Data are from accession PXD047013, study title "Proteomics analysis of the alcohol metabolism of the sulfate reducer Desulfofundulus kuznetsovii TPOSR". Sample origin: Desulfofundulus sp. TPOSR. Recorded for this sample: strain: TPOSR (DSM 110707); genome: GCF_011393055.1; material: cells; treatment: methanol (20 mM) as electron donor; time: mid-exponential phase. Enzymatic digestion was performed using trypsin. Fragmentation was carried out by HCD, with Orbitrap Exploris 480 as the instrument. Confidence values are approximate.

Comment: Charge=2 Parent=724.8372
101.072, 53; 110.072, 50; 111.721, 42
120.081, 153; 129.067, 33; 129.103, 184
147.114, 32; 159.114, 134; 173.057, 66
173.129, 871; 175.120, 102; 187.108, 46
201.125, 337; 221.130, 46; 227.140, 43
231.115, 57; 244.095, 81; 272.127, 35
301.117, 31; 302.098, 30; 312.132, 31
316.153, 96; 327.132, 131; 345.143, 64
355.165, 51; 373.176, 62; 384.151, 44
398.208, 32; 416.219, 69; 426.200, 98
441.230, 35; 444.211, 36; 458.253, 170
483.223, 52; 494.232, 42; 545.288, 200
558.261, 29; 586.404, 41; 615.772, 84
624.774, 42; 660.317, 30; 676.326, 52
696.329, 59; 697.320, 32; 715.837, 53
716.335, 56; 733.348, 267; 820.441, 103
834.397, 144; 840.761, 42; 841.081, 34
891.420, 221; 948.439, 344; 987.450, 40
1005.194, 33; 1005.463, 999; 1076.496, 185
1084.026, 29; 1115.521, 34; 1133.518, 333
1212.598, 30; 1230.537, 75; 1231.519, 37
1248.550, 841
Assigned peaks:
1005.46,y10
173.13,a2
1248.55,y13
948.44,y9
201.13,b2
1133.52,y12
733.35,y6
891.42,y8
545.29,y4
1076.50,y11
458.25,y3
834.40,y7
175.12,y1
426.20,b5-H2O
316.15,b3
615.77,y13-H2O^2
244.10,DGA internal
1230.54,y13-H2O
416.22,a5
173.06,DG internal
373.18,b4
716.34,prec-H2O^2 isotope
101.07,GA-CO internal
715.84,prec-H2O^2
483.22,b6-H2O
676.33,y5
355.17,b4-H2O
624.77,y13^2
494.23,y10-H2O^2
987.45,y10-H2O
1231.52,y13-NH3
444.21,b5
272.13,VDG internal
441.23,y3-NH3
1115.52,y12-H2O
129.07,GA internal
301.12,DGAG internal
558.26,b7
Interpretation: TVDGAGGGTGMSPWR - very high
Measured neutral mass: 1447.660 Da; Peptide ends: one end was not made by the enzyme; Order taken from the database: T1-V2, P13-W14